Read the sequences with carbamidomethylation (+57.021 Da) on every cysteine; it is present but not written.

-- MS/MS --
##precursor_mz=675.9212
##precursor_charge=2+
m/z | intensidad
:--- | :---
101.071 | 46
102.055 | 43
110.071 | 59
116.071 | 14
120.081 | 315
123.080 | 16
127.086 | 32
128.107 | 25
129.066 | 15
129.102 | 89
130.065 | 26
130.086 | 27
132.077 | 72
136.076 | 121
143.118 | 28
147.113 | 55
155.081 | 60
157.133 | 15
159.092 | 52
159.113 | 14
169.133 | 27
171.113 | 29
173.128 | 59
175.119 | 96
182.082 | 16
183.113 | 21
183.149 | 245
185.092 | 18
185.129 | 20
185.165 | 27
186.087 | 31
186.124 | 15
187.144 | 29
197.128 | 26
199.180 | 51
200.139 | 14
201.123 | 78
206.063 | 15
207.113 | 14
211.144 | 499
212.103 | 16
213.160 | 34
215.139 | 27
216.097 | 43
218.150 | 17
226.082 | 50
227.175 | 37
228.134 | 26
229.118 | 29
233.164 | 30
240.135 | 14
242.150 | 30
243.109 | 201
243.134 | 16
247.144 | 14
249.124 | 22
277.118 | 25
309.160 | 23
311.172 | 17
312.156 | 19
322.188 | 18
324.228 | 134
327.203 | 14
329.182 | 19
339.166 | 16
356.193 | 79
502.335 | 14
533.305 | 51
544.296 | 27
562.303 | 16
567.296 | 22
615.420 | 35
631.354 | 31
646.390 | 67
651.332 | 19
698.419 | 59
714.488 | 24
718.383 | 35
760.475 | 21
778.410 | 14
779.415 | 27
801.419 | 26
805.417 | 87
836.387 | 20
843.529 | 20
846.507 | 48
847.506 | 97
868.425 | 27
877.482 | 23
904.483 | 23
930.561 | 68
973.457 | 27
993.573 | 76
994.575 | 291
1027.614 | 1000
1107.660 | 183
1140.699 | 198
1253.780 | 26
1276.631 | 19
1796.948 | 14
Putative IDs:
  PLLPSEVLTILR (high)
Modifications: none; Formula: C63H111N15O17; Theoretical neutral mass: 1349.8282 Da; Mass error: -0.3 ppm; Bonds covered: 9 of 11; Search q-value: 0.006; Neutral mass: 1349.828 Da
Annotation: {"102.06": "Imm-E", "175.12": "y1", "183.15": "a2", "211.14": "b2", "324.23": "b3", "502.34": "y4", "615.42": "y5", "714.49": "y6", "843.53": "y7", "930.56": "y8", "1027.61": "y9", "1140.70": "y10", "1253.78": "y11"}

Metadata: The sample derives from Nicotiana benthamiana. Experimental condition: material: leaf nuclear fractions and isolated Cajal bodies; extract: fluorescence-activated sorted nuclei and particles, crosslink reversed; method: label-free, Orbitrap Exploris 480, top20 HCD; pooled peak list. Enzyme used for proteolysis: trypsin. These are deconvoluted peaks, so an ion of higher charge, the precursor included, can appear at its 1+ m/z.